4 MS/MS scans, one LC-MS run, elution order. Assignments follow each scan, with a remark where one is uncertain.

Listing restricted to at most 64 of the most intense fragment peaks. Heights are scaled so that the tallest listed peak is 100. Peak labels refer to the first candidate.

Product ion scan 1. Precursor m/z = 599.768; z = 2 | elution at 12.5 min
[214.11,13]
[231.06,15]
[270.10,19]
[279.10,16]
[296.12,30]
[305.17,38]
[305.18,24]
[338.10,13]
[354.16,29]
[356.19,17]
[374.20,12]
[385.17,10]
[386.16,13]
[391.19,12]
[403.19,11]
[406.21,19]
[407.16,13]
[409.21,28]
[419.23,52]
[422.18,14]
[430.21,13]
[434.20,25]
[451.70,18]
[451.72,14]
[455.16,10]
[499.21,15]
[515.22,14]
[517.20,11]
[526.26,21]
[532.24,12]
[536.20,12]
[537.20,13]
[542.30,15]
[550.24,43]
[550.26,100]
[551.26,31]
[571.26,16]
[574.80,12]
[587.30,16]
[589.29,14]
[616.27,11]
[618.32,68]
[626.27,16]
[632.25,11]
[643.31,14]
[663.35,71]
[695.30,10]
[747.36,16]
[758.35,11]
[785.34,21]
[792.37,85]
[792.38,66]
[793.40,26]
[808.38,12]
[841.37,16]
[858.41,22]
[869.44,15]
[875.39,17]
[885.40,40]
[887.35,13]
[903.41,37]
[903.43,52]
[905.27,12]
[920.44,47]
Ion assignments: none made
Best hit: unassigned

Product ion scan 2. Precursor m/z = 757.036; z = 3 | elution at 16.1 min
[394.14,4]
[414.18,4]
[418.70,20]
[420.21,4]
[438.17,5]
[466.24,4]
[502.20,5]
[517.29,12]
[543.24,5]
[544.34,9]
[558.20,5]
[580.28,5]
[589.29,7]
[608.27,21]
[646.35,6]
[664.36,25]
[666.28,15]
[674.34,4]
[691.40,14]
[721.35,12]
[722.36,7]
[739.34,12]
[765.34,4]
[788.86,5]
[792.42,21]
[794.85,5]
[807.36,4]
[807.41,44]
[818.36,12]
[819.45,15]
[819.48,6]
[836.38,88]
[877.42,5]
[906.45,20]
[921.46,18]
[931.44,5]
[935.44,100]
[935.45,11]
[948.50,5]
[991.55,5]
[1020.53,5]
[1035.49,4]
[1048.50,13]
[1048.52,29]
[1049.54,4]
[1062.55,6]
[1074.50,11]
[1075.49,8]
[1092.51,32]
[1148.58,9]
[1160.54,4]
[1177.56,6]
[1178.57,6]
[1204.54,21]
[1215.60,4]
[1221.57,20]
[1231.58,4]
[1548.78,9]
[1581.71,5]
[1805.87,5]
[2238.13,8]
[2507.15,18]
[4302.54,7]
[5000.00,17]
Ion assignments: 1548.78 is y_14, 608.27 is b_5, 721.35 is b_6, 674.34 is b_12^2, 1204.54 is y_11-18, 580.28 is b_10-17^2, 1215.60 is b_11-18
Best hit: (cam)-LGEHNINVLEGNEQFVNSAK [0.25]; alternatively LGEH(cam)NINVLEGNEQFVNSAK [0.10]; alternatively LGE(cam)HNINVLEGNEQFVNSAK [0.05]
These differ only in where the modification sits.

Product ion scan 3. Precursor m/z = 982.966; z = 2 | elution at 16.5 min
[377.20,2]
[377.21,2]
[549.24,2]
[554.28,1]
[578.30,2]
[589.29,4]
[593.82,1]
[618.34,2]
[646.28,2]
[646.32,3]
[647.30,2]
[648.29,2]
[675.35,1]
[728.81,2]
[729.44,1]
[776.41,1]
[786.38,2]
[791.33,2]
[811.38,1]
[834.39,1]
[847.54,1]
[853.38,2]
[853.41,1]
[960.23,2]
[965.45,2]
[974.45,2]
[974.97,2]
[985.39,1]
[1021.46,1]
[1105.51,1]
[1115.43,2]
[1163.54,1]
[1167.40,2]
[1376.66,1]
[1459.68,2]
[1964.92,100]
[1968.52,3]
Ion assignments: 377.20 is y_3, 589.29 is y_5, 1376.66 is b_11, 786.38 is y_7-17, 974.45 is p-17^2
Best hit: (cam)-LFTFHADIC(cam)TLPDTEK [0.25]; alternatively LFTFH(cam)ADIC(cam)TLPDTEK [0.05]
These differ only in where the modification sits.

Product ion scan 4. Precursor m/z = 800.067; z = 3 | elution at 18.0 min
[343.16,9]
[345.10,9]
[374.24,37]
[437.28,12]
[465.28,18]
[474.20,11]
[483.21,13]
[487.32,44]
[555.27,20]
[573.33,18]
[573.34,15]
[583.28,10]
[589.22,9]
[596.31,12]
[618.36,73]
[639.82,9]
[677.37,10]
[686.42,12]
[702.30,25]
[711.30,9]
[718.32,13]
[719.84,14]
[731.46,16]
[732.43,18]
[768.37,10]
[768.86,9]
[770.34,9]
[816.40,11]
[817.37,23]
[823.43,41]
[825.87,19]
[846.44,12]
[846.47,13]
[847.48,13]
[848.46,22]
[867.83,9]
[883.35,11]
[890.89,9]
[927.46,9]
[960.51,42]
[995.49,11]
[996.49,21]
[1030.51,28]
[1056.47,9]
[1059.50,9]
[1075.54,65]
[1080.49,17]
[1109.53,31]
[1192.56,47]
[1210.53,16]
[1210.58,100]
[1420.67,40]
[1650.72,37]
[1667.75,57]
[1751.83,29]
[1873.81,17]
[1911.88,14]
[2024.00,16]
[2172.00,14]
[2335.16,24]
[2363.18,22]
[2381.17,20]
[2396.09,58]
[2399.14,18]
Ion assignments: 823.43 is y_14^2, 1667.75 is b_14, 1650.72 is b_14-17, 825.87 is b_14-17^2
Best hit: YETELNLRM(ox)SVEADINGLRR via the M+3 peak [0.45]; alternatively YETELN(deam)LRM(ox)SVEADINGLRR via the M+2 peak [0.05]
The 1 Da shift has two readings: isotope or deamidation.

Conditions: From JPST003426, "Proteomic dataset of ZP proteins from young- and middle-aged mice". Taxon: Mus musculus. Sample conditions: material: zona pellucida from MII oocytes. The peptides come from proteins digested with trypsin.